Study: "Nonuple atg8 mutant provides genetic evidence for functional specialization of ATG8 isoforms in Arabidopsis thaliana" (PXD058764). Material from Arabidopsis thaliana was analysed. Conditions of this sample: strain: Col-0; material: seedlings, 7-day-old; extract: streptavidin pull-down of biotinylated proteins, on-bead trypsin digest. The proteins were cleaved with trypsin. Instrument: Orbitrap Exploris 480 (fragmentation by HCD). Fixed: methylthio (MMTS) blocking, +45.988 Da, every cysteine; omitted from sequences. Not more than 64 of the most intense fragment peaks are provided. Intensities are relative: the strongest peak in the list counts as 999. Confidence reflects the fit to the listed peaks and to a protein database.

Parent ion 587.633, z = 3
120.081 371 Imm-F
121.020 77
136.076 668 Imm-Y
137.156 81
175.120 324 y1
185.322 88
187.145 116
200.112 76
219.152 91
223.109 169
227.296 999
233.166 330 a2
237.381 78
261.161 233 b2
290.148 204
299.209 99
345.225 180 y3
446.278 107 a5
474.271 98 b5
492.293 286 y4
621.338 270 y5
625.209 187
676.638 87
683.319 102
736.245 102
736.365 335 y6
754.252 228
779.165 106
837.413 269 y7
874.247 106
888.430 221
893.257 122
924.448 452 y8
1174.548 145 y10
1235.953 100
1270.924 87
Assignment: IFVGGISYSTDEFGLR (99%)
Matched intensity: 54%
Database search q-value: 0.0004
Order not shown by the fragments: I1-F2, V3-G5, S7-Y8, G14-L15